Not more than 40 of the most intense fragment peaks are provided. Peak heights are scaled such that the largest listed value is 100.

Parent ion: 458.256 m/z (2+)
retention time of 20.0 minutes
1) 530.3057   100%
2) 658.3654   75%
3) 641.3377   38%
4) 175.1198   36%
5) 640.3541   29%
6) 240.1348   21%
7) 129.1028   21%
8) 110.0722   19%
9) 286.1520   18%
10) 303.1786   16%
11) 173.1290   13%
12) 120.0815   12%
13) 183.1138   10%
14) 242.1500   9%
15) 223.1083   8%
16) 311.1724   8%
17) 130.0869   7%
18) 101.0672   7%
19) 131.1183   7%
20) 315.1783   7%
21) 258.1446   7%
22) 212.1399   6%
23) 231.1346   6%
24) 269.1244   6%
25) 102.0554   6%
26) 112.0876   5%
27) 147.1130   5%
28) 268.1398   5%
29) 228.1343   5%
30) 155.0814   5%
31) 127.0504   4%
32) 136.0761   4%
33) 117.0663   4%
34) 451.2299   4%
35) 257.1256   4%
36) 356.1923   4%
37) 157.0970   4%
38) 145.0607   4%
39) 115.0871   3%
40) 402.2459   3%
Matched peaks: 112.0876 (imm(R-NH3)) | 117.0663 (a2) | 127.0504 (b2-H2O) | 129.1028 (internal GV-CO) | 145.0607 (b2) | 157.0970 (internal GV) | 175.1198 (y1) | 228.1343 (internal VQ) | 240.1348 (b3-H2O) | 242.1500 (internal IQ) | 257.1256 (internal QAG) | 258.1446 (b3) | 286.1520 (y2-NH3) | 303.1786 (y2) | 356.1923 (internal QAGV) | 402.2459 (y3) | 530.3057 (y5) | 641.3377 (y6-NH3) | 658.3654 (y6)
Peptide: GSIQAGVQR
Assignment confidence: 99%
Matched intensity: 68%; Backbone bonds with an ion: 6 of 8; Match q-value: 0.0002; From protein: Transcription termination/antitermination protein NusA (nusA, A0AA87TFX8); Measured neutral mass: 914.497 Da; Residues the ladder does not order: G1-S2, A5-G6

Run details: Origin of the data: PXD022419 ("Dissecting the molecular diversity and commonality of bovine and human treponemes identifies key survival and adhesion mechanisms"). Conditions of this sample: material: cell pellet. Proteins were subjected to digestion with trypsin. Tandem mass spectra were obtained on Q Exactive.